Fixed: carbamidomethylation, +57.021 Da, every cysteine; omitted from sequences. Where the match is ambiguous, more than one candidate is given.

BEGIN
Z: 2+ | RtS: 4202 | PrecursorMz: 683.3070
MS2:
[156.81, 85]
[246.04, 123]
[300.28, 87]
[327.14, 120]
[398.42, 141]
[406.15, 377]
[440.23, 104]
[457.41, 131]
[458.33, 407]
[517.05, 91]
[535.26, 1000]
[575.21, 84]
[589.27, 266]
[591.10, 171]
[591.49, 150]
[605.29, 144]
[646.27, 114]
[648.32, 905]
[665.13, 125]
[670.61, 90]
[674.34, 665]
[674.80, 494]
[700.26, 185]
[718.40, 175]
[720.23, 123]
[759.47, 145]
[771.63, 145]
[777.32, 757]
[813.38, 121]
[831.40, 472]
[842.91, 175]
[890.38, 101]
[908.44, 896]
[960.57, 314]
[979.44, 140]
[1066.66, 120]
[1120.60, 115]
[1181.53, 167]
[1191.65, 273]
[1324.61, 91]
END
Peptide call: LADSAMEIECAR, probability 99%
PTMs: only the fixed ones; Elemental formula: C54H92N16O21S2; Calculated mass: 1364.6064 Da; Precursor mass error: -5.1 ppm; Explained intensity: 78%; Bonds covered: 10 of 11; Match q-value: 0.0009; Protein: Cyclohexane-1-carbonyl-CoA dehydrogenase (acdA3, A0A975BLG8); Protein positions: 288-299; Organism: Desulfonema magnum; Measured neutral mass: 1364.599 Da; Order taken from the database: L1-A2
Identified fragments:
- y2, 246.04
- b3, 300.28
- y3, 406.15
- b5-H2O, 440.23
- b5, 458.33
- y4, 535.26
- b6, 589.27
- y10(2+), 591.49
- y5, 648.32
- p-H2O(2+), 674.34
- b7-H2O, 700.26
- b7, 718.40
- y6-H2O, 759.47
- y6, 777.32
- b8-H2O, 813.38
- b8, 831.40
- y7-H2O, 890.38
- y7, 908.44
- b9, 960.57
- y8, 979.44
- y9, 1066.66
- b10, 1120.60
- y10, 1181.53
- b11, 1191.65

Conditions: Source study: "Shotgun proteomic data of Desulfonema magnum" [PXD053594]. The sample was sourced from Desulfonema magnum str. Montpellier. Sample conditions: material: cells; medium: 4-hydroxybenzoate; extract: whole-cell lysate, in-solution tryptic digest (shotgun). Digest: trypsin. The instrument in this experiment was Bruker Daltonics amaZon series. Expect fragment mass errors of up to 0.5 m/z.